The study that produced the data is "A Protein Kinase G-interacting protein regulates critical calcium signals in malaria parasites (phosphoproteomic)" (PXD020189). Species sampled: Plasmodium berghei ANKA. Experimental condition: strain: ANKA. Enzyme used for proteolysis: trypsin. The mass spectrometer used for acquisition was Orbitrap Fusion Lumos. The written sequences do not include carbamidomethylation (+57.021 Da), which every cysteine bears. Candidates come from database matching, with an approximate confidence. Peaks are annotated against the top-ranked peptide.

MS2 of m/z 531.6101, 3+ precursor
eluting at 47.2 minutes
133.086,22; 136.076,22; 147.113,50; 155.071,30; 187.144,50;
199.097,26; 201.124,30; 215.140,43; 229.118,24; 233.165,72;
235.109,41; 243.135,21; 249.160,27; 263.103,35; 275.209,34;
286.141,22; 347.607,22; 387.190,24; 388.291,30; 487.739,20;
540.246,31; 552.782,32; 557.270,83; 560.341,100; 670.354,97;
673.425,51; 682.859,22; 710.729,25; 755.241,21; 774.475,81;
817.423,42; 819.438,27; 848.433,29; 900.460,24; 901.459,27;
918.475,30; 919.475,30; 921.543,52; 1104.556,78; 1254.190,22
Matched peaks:
- y9, 1104.556
- y1, 147.113
- y2, 275.209
- y9^2, 552.782
- a2, 201.124
- y3, 388.291
- b2, 229.118
- y11^2, 682.859
Top hit: IDFITNENEEIKK (confidence 0.90)
Modifications: none
Chemical formula: C70H113N17O25
Share of listed intensity explained: 19%
Cleavages seen: 5 of 12
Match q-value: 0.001
Neutral mass: 1591.808 Da
Apparently also in the isolation window: KGNQEIFTLGDIKK, 3+, precursor 530.97. Ions: b5 557.270, y5 560.341, b6 670.354, y6 673.425, y7 774.475, b7 817.423, b8 918.475, y8 921.543